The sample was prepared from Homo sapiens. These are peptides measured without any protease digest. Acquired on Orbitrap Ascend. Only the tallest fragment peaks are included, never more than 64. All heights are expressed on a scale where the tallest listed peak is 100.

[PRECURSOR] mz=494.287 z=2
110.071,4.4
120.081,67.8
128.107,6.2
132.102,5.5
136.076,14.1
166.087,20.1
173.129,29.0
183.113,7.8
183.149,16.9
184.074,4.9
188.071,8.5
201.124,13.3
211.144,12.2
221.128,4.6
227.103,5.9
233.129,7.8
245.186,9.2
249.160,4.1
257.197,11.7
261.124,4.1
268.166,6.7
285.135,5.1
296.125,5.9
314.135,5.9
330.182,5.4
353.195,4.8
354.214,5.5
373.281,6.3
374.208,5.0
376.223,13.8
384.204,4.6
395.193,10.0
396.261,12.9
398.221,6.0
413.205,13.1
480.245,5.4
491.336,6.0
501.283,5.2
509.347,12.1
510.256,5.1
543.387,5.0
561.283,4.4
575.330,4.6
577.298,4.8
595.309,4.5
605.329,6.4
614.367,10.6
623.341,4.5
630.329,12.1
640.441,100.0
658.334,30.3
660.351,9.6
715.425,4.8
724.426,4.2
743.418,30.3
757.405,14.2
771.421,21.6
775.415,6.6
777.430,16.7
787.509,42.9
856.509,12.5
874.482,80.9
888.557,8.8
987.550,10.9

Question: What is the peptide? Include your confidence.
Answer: LPYLFHVV (confidence 0.99)

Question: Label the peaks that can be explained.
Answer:
mz,ion
354.214,y3
501.283,y4
614.367,y5
777.430,y6
874.482,y7
211.144,b2
374.208,b3
771.421,b6
183.149,a2
384.204,internal FHV
398.221,internal LFH
561.283,internal YLFH
658.334,internal PYLFH
757.405,internal PYLFHV
110.071,imm. H
120.081,imm. F
136.076,imm. Y

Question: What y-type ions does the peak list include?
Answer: y3, y4, y5, y6 and y7.